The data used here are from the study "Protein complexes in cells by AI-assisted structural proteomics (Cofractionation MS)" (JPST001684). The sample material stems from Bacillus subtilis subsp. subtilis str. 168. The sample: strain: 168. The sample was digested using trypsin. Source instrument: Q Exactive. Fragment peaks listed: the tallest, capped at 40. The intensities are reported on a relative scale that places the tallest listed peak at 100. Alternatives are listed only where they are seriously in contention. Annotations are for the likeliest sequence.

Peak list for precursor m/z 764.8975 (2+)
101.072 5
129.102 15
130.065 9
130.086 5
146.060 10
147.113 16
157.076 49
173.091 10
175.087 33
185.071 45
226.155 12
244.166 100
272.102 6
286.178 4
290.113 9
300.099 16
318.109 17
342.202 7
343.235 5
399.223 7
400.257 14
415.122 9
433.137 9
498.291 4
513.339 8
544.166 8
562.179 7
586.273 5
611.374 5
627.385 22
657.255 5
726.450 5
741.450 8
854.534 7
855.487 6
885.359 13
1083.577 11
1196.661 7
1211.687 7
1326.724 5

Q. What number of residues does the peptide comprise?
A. A total of 13 residues.

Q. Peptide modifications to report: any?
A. Yes, record oxidation on W1.

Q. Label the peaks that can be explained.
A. 147.113 (y1); 244.166 (y2); 343.235 (y3); 400.257 (y4); 513.339 (y5); 741.450 (y7); 854.534 (y8); 1211.687 (y11); 1326.724 (y12); 318.109 (b2); 433.137 (b3); 562.179 (b4); 129.102 (y1-18); 130.086 (y1-17); 226.155 (y2-18); 300.099 (b2-18); 415.122 (b3-18); 544.166 (b4-18); 657.255 (b5-18); 885.359 (b7-18); 175.087 (a1); 290.113 (a2); 342.202 (internal LLD); 399.223 (internal DILG)

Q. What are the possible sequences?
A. {"W[+15.9949]DDELLDILGVPK": "strong"}

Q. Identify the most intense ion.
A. That's y2 at m/z 244.166, in other words the last 2 residues (PK), charge 1+.

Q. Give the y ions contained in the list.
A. y1, y2, y3, y4, y5, y7, y8, y11 and y12.

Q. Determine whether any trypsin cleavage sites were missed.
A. None.